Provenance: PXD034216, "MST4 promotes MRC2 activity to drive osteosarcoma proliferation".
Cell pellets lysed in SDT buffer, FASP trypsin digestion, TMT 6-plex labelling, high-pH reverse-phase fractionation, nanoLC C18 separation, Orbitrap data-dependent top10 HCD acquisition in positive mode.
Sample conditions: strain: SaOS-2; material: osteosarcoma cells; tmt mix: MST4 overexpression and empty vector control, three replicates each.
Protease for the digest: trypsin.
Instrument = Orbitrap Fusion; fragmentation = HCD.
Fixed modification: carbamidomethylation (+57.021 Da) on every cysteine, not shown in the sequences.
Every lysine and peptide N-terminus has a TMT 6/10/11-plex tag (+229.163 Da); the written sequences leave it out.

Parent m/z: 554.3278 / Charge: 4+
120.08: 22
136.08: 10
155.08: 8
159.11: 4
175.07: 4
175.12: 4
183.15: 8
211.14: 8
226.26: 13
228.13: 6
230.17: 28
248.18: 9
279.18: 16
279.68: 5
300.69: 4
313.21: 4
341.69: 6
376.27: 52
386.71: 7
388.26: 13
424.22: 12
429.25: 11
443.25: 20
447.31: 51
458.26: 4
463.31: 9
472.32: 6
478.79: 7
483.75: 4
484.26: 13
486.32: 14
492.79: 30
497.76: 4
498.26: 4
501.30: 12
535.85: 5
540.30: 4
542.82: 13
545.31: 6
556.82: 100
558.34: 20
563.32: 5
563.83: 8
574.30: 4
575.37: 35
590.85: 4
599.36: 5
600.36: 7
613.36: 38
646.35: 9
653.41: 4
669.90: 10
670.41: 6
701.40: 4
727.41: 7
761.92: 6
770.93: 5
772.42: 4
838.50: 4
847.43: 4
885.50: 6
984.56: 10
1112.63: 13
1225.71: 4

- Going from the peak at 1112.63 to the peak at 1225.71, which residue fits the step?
  The separation is 113.08, consistent with leucine or isoleucine (L/I) at residue mass 113.08.

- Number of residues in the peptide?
  Residue count: 15.

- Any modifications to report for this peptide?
  Yes, the peptide is modified: deamidation on N10.

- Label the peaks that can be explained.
  y1: 376.27
y2: 447.31
y3: 575.37
b4++: 386.71
b5: 885.50
b5++: 443.25
b6: 984.56
b6++: 492.79
b7: 1112.63
b7++: 556.82
b8: 1225.71
b8++: 613.36
b9++: 669.90
b10++: 727.41
b11++: 770.93
y3-NH3: 558.34
b11-H2O++: 761.92
VQ internal: 228.13
whole tag: 230.17

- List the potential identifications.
  REEQIVQLLN(+0.98)SVQAK
Confidence: firm

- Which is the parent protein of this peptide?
  ATP-dependent DNA/RNA helicase DHX36 (DHX36, Q9H2U1), residues 91 to 105.

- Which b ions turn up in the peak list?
  b4, b5, b6, b7, b8, b9, b10 and b11.

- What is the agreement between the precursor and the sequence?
  Calculation gives m/z 554.3269, hence an error of +1.6 ppm.

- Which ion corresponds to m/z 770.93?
  The peak at m/z 770.93 is b11++: the first 11 residues (REEQIVQLLNS), charge 2+.